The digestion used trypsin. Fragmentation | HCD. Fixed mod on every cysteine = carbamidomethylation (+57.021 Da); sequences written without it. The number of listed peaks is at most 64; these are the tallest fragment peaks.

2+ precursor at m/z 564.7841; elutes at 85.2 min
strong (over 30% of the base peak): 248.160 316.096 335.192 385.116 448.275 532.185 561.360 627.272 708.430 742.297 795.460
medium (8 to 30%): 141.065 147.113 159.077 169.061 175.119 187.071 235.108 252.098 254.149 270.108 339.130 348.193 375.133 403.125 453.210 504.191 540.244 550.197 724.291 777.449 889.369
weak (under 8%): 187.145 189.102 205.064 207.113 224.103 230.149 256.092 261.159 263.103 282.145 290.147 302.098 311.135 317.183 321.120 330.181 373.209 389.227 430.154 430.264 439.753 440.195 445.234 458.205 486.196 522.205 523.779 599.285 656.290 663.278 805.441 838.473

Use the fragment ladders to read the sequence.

The neutral mass of the precursor (m/z 564.7841, 2+) is 1127.554 Da.

We read the y series from the C-terminus, starting from water plus a proton (19.018):
y1 147.113: +128.095 = K
y2 248.160: +101.047 = T
y3 335.192: +87.032 = S
y4 448.275: +113.083 = L/I
y5 561.360: +113.085 = L/I
y6 708.430: +147.070 = F
y7 795.460: +87.030 = S
From: last y ion; to: whole peptide (MH+); difference: 333.10 = a mass that would fit M(+15.99) + W

Combined: [gap 333.10]SFLLSTK. These steps give only the mass of each gap. L = Leu or Ile.

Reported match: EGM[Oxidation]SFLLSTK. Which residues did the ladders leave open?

EGM[Oxidation] accounts for the 333.10 gap (calc. 333.099).
Calculated mass 1127.553 Da; observed 1127.554 Da.

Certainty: confident, 99%
Peaks accounted for:
147.113,y1
159.077,a2
169.061,b2-18
187.071,b2
205.064,int. GM[Oxidation]
207.113,int. SF-28
230.149,y2-18
235.108,int. SF
248.160,y2
261.159,int. FL
270.108,b3-64
316.096,b3-18
317.183,y3-18
330.181,int. SFL-18
335.192,y3
348.193,int. SFL
389.227,y7-18^2
403.125,b4-18
430.264,y4-18
448.275,y4
550.197,b5-18
561.360,y5
663.278,b6-18
708.430,y6
777.449,y7-18
795.460,y7